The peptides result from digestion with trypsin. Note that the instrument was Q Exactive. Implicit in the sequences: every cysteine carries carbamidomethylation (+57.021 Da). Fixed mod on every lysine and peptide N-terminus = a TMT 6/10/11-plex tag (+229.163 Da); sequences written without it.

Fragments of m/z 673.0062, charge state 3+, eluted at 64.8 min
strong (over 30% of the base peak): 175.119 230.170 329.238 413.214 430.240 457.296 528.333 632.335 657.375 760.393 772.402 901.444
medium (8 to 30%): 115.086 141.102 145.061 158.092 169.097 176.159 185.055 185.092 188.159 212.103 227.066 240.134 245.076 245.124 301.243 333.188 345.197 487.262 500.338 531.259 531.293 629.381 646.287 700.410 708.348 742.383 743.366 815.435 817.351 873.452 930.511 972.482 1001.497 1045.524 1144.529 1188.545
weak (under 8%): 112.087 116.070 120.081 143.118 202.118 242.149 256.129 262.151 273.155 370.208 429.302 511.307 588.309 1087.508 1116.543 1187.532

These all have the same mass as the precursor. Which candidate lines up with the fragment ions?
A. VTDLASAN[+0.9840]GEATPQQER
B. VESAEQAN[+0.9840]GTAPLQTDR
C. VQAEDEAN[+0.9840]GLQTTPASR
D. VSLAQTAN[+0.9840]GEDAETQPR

Select C (VQAEDEAN[+0.9840]GLQTTPASR). Matched b and y ions by option: 2 for A, 5 for B, 16 for C and 2 for D.

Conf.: almost certain
Fragment ions: 772.40 (b5) | 430.24 (y4) | 230.17 (cleaved tag) | 457.30 (b2) | 901.44 (b6) | 632.34 (y6) | 175.12 (y1) | 329.24 (b1) | 528.33 (b3) | 657.38 (b4) | 760.39 (y7) | 413.21 (y4-NH3) | 245.08 (internal ED) | 301.24 (a1) | 972.48 (b7) | 158.09 (y1-NH3) | 743.37 (y7-NH3) | 873.45 (a6) | 500.34 (a3) | 245.12 (y2-NH3) | 1144.53 (b9) | 169.10 (internal PA) | 227.07 (internal ED-H2O) | 629.38 (a4) | 1045.52 (y10) | 742.38 (y7-H2O) | 141.10 (internal PA-CO) | 333.19 (y3) | 112.09 (R-NH3 immonium) | 262.15 (y2) | 256.13 (internal PAS) | 511.31 (b3-NH3) | 1087.51 (b8) | 242.15 (internal LQ) | 429.30 (a2)